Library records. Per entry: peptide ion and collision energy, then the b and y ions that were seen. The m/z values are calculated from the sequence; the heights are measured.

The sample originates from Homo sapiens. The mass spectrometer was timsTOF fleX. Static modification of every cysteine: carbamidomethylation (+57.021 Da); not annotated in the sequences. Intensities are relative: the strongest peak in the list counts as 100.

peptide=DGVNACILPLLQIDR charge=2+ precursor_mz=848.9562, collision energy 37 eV
272.1241 / 16 (b3), 386.1670 / 8 (b4), 403.2299 / 9 (y3), 457.2041 / 16 (b5), 531.2885 / 9 (y4),
617.2348 / 25 (b6), 644.3726 / 9 (y5), 730.3188 / 24 (b7), 757.4567 / 8 (y6), 843.4029 / 34 (b8),
854.5094 / 100 (y7), 967.5935 / 44 (y8), 1053.5398 / 4 (b10), 1080.6776 / 16 (y9), 1166.6238 / 6 (b11),
1240.7083 / 21 (y10), 1294.6824 / 7 (b12), 1311.7454 / 13 (y11), 1425.7882 / 7 (y12), 1522.7933 / 3 (b14)

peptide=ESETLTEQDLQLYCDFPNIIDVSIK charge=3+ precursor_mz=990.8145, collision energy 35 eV
347.2289 / 13 (y3), 499.7977 / 55 (y9^2), 560.2562 / 54 (b5), 573.3319 / 72 (y10^2), 661.3039 / 62 (b6),
674.4083 / 40 (y6), 787.4924 / 38 (y7), 792.3923 / 70 (y13^2), 918.4051 / 42 (b8), 969.5057 / 100 (y16^2),
998.5881 / 45 (y9), 1033.4320 / 35 (b9), 1091.0485 / 52 (y18^2), 1145.6565 / 34 (y10), 1146.5161 / 8 (b10),
1155.5697 / 59 (y19^2), 1260.6835 / 62 (y11), 1274.5747 / 45 (b11), 1387.6587 / 47 (b12)

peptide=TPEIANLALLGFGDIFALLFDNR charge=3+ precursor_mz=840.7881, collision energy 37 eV
276.1323 / 51 (y4^2), 289.1619 / 52 (y2), 404.1888 / 78 (y3), 512.2715 / 30 (b5), 551.2573 / 45 (y4),
554.8111 / 42 (y9^2), 626.3144 / 34 (b6), 664.3413 / 76 (y5), 714.3695 / 32 (y12^2), 739.3985 / 76 (b7),
742.8802 / 81 (y13^2), 777.4254 / 57 (y6), 799.4223 / 28 (y14^2), 810.4356 / 77 (b8), 848.4625 / 45 (y7),
855.9643 / 29 (y15^2), 891.4829 / 61 (y16^2), 923.5197 / 48 (b9), 995.5309 / 100 (y8), 1036.6038 / 53 (b10),
1093.6252 / 33 (b11), 1108.6150 / 27 (y9), 1161.6283 / 35 (y21^2), 1223.6418 / 23 (y10), 1240.6936 / 30 (b12),
1280.6633 / 25 (y11), 1427.7318 / 14 (y12), 1484.7533 / 22 (y13)

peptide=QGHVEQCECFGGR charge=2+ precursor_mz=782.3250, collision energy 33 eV
323.1462 / 100 (b3), 422.2146 / 67 (b4), 436.2303 / 59 (y4), 551.2573 / 77 (b5), 596.2609 / 73 (y5),
679.3158 / 92 (b6), 725.3035 / 79 (y6), 1013.3928 / 33 (y8), 1128.4197 / 38 (b9), 1142.4353 / 14 (y9),
1241.5038 / 79 (y10)

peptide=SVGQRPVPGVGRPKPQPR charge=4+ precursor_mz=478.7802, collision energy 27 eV
528.2889 / 63 (b5), 594.8516 / 80 (y11^2), 595.8412 / 100 (b12^2), 644.3677 / 45 (b13^2), 644.3859 / 79 (y12^2),
692.9122 / 88 (y13^2), 722.4308 / 12 (y6), 724.4100 / 55 (b7)

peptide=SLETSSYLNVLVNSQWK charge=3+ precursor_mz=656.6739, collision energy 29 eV
330.1660 / 30 (b3), 333.1921 / 81 (y2), 431.2137 / 55 (b4), 518.2457 / 61 (b5), 548.2827 / 98 (y4),
662.3256 / 78 (y5), 761.3940 / 80 (y6), 874.4781 / 56 (y7), 881.4251 / 43 (b8), 973.5466 / 100 (y8),
995.4680 / 57 (b9), 1087.5895 / 48 (y9), 1094.5364 / 36 (b10)

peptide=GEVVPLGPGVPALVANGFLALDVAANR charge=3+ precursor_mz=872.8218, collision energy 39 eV
286.1397 / 59 (b3), 360.1990 / 87 (y3), 385.2082 / 77 (b4), 431.2361 / 61 (y4), 530.3045 / 33 (y5),
645.3315 / 68 (y6), 652.3665 / 10 (b7), 758.4155 / 100 (y7), 829.4526 / 29 (y8), 905.5091 / 74 (b10),
942.5367 / 61 (y9), 1002.5619 / 47 (b11), 1089.6051 / 55 (y10), 1116.6285 / 50 (y23^2), 1186.6830 / 47 (b13),
1285.7515 / 40 (b14), 1356.7886 / 60 (b15)

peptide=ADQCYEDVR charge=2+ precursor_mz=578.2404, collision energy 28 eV
274.1874 / 14 (y2), 315.1299 / 10 (b3), 389.2143 / 16 (y3), 475.1606 / 14 (b4), 518.2569 / 32 (y4),
638.2239 / 8 (b5), 681.3203 / 90 (y5), 767.2665 / 1 (b6), 841.3509 / 100 (y6), 882.2934 / 10 (b7),
969.4095 / 22 (y7), 981.3618 / 3 (b8), 1084.4364 / 4 (y8)

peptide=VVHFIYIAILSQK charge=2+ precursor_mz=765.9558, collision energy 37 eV
336.2030 / 71 (b3), 362.2034 / 54 (y3), 475.2875 / 100 (y4), 483.2714 / 85 (b4), 588.3715 / 75 (y5),
596.3555 / 96 (b5), 659.4086 / 72 (y6), 759.4188 / 55 (b6), 872.5029 / 45 (b7), 935.5560 / 55 (y8),
943.5400 / 40 (b8), 1048.6401 / 96 (y9), 1056.6240 / 12 (b9), 1195.7085 / 41 (y10), 1384.7987 / 49 (b12)

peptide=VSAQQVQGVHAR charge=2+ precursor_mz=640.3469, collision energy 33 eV
246.1561 / 13 (y2), 258.1448 / 30 (b3), 383.2150 / 62 (y3), 386.2034 / 31 (b4), 482.2834 / 35 (y4),
514.2620 / 4 (b5), 539.3049 / 56 (y5), 613.3304 / 30 (b6), 667.3635 / 100 (y6), 741.3890 / 31 (b7),
766.4318 / 41 (y7), 798.4105 / 21 (b8), 894.4904 / 53 (y8), 897.4789 / 21 (b9), 1022.5490 / 24 (y9),
1034.5377 / 16 (b10), 1093.5861 / 22 (y10), 1105.5748 / 5 (b11), 1180.6182 / 31 (y11)

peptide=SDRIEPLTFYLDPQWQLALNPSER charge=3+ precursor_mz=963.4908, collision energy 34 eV
391.1936 / 55 (y3), 472.2514 / 45 (b4), 488.2463 / 94 (y4), 514.2802 / 76 (y9^2), 601.2940 / 56 (b5),
602.2892 / 71 (y5), 607.3198 / 35 (y10^2), 611.8088 / 61 (b10^2), 668.3508 / 58 (b11^2), 671.3491 / 66 (y11^2),
698.3468 / 34 (b6), 715.3734 / 65 (y6), 719.8755 / 100 (y12^2), 725.8643 / 62 (b12^2), 774.3907 / 31 (b13^2),
777.3890 / 44 (y13^2), 786.4105 / 29 (y7), 811.4308 / 50 (b7), 833.9310 / 37 (y14^2), 838.4199 / 45 (b14^2),
899.4945 / 35 (y8), 912.4785 / 33 (b8), 995.4889 / 32 (b16^2), 1027.5531 / 64 (y9), 1039.5208 / 69 (y17^2),
1052.0309 / 82 (b17^2), 1059.5470 / 26 (b9), 1087.5494 / 52 (b18^2), 1144.0916 / 45 (b19^2), 1144.5891 / 84 (y19^2),
1201.1129 / 30 (b20^2), 1213.6324 / 32 (y10), 1222.6102 / 34 (b10), 1293.1554 / 34 (b22^2), 1335.6943 / 20 (b11),
1438.7438 / 21 (y12), 1450.7213 / 26 (b12)

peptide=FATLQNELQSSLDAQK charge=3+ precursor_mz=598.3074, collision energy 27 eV
433.2445 / 45 (b4), 461.2354 / 39 (y4), 495.2667 / 77 (y9^2), 561.3031 / 16 (b5), 661.3515 / 91 (y6),
675.3461 / 28 (b6), 737.3808 / 40 (y13^2), 748.3835 / 100 (y7), 804.3887 / 34 (b7), 876.4421 / 69 (y8),
917.4727 / 33 (b8), 1232.6117 / 45 (y11)